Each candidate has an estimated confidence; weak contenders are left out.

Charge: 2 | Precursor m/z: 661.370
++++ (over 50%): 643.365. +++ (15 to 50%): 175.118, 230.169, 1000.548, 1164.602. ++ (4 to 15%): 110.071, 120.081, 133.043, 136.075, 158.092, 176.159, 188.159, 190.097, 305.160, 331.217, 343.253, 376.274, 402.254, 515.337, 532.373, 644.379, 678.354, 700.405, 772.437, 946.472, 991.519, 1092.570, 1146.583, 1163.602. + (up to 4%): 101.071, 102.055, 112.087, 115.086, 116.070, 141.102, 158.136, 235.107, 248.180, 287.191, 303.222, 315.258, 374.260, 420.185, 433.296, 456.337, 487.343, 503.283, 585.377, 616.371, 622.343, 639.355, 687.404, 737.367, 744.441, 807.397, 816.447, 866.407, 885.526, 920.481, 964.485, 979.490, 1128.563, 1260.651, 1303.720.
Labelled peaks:
| m/z | ion |
|---|---|
| 175.118 | y1 |
| 678.354 | y5 |
| 807.397 | y6 |
| 920.481 | y7 |
| 991.519 | y8 |
| 331.217 | b1 |
| 402.254 | b2 |
| 515.337 | b3 |
| 644.379 | b4 |
| 772.437 | b5 |
| 885.526 | b6 |
| 1000.548 | b7 |
| 158.092 | y1-NH3 |
| 305.160 | y2-NH3 |
| 420.185 | y3-NH3 |
| 303.222 | a1 |
| 374.260 | a2 |
| 487.343 | a3 |
| 744.441 | a5 |
| 101.071 | imm. Q |
| 102.055 | imm. E |
| 112.087 | imm. R-NH3 |
| 120.081 | imm. F |
| 230.169 | tag ion |
Likeliest peptide: [TMT6plex]-TALEQLDFR (confidence 0.99)
Mods: a TMT 6/10/11-plex tag on the N-terminus
Elemental formula: C56[13C]4H97N14[15N]O18
Calculated monoisotopic mass: 1320.7241 Da
Share of listed intensity explained: 43%
Bonds covered: 8 of 8
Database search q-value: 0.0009
Organism: Nematostella vectensis
Precursor neutral mass: 1320.725 Da

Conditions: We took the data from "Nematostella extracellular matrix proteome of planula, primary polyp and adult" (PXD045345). Source organism: Nematostella vectensis. Sample conditions: material: decellularized mesoglea (extracellular matrix). Digested with trypsin. Mass spectrometer used: Q Exactive.